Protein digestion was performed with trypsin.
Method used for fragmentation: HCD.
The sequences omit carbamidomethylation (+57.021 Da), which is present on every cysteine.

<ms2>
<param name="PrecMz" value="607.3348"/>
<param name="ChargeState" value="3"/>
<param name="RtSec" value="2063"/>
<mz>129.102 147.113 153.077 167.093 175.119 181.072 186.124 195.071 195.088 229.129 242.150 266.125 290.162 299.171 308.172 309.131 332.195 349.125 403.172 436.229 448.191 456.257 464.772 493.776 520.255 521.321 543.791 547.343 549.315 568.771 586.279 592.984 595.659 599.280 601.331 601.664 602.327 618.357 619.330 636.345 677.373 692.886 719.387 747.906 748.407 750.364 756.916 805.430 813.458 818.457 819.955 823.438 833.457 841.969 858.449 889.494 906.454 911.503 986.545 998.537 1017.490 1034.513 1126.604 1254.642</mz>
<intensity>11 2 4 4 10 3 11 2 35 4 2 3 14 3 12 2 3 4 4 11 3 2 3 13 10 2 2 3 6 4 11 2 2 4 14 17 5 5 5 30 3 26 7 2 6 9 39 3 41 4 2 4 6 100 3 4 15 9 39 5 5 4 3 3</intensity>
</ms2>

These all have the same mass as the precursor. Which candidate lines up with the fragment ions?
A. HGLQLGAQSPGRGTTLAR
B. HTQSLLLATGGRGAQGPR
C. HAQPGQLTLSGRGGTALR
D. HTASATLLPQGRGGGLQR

Option A, HGLQLGAQSPGRGTTLAR. A count of matched b and y ions gives 15 for A, 5 for B, 3 for C and 3 for D.

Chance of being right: 0.99
Assigned peaks:
* 175.119 = y1 +R
* 618.357 = y6
* 464.772 = y9 2+ +PGR
* 636.345 = y13 2+
* 692.886 = y14 2+ +L
* 756.916 = y15 2+ +Q
* 813.458 = y16 2+ +L
* 841.969 = y17 2+ +G
* 195.088 = b2 +HG
* 308.172 = b3 +L
* 436.229 = b4 +Q
* 549.315 = b5 +L
* 677.373 = b7 +GA
* 805.430 = b8 +Q
* 823.438 = b17 2+
* 229.129 = y2-NH3
* 911.503 = y9-NH3
* 456.257 = y9-NH3 2+
* 998.537 = y10-NH3
* 1126.604 = y11-NH3
* 747.906 = y15-H2O 2+
* 748.407 = y15-NH3 2+
* 833.457 = y17-NH3 2+
* 290.162 = b3-H2O
* 167.093 = a2
* 521.321 = a5
* 601.331 = prec-H2O 3+
* 601.664 = prec-NH3 3+
* 242.150 = internal-LQ
* 299.171 = internal-GLQ